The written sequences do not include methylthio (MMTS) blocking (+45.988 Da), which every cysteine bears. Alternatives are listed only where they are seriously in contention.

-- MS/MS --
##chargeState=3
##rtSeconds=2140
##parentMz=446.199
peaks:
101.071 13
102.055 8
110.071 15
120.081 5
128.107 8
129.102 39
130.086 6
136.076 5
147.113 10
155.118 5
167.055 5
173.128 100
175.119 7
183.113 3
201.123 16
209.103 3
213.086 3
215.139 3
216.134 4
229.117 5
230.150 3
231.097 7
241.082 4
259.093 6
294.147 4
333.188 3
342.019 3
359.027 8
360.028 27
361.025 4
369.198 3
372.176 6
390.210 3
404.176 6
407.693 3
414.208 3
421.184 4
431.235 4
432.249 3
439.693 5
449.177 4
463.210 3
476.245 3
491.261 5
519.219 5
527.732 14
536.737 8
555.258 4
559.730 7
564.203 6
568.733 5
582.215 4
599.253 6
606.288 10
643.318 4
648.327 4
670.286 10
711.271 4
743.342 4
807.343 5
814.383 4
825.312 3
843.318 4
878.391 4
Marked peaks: 147.113: y1 +K, 294.147: y2 +M[Oxidation], 555.258: y4 +FN, 670.286: y5 +D, 807.343: y6 +H, 404.176: y6^2, 439.693: y7^2 +A, 568.733: y9^2 +EE, 201.123: b2 +TV, 129.102: y1-H2O, 130.086: y1-NH3, 230.150: y2-CH4SO, 491.261: y4-CH4SO, 606.288: y5-CH4SO, 743.342: y6-CH4SO, 372.176: y6-CH4SO^2, 814.383: y7-CH4SO, 407.693: y7-CH4SO^2, 536.737: y9-CH4SO^2, 559.730: y9-H2O^2, 183.113: b2-H2O, 173.128: a2, 209.103: int AH, 229.117: int VE, 231.097: int EE-CO, 241.082: int EE-H2O, 259.093: int EE, 102.055: imm E, 110.071: imm H, 120.081: imm F
ID: TVEEAHDFNM[Oxidation]K (0.99)
Modified residues: oxidation on M10; Elemental formula: C56H85N15O21S; Cleavages seen: 7 of 10; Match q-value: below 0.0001; Protein match: DNA-directed RNA polymerase II subunit RPB2 (RPB2, P08518); Position in protein: 435-445; Residues whose order the peaks leave open: T1-V2, F8-N9

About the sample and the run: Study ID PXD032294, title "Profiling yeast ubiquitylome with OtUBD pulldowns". Organism of origin: Saccharomyces cerevisiae. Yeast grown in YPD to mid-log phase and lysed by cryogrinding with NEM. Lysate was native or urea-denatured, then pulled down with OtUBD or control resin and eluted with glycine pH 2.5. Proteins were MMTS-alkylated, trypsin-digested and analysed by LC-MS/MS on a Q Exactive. Sample details: material: whole cell lysate, affinity pulldown eluate; medium: YPD; time: mid-exponential phase. Peptides were generated by digestion with trypsin. The peptides were measured on Q Exactive.